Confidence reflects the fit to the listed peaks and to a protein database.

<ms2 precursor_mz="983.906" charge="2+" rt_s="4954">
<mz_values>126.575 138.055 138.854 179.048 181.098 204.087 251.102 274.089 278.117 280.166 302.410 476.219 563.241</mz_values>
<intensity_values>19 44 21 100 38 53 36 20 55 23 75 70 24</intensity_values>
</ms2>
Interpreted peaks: 179.048 y1 +C(+57.02), 278.117 y2 +V, 476.219 y4 +PT, 563.241 y5 +S, 251.102 b2 +SY
Putative peptide: SYLSMVGSC(+57.02)C(+57.02)TSASPTVC(+57.02)
P(correct): 90%
Runners-up: nothing close
Mods: carbamidomethylation on C9, carbamidomethylation on C10 and carbamidomethylation on C18 | Intensity explained: 49% | Backbone bonds with an ion: 5 of 17 | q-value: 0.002 | Source protein: Vitamin D-binding protein (GC, P02774) | Residues: 181-198 | Taxon: Homo sapiens | Peptide ends: one end was not made by the enzyme | Residues the ladder does not order: S1-Y2, L3-A13, P15-T16

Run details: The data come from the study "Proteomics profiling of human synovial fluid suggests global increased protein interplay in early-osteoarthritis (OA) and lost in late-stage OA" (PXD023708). The sample derives from Homo sapiens. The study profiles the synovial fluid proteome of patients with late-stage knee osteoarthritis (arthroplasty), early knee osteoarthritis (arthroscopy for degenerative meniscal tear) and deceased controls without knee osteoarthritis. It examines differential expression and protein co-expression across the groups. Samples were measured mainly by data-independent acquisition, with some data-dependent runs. Recorded for this sample: material: synovial fluid; clinical group: knee osteoarthritis. The digesting enzyme was trypsin. Fragmentation was carried out by HCD, with Q Exactive HF-X as the instrument.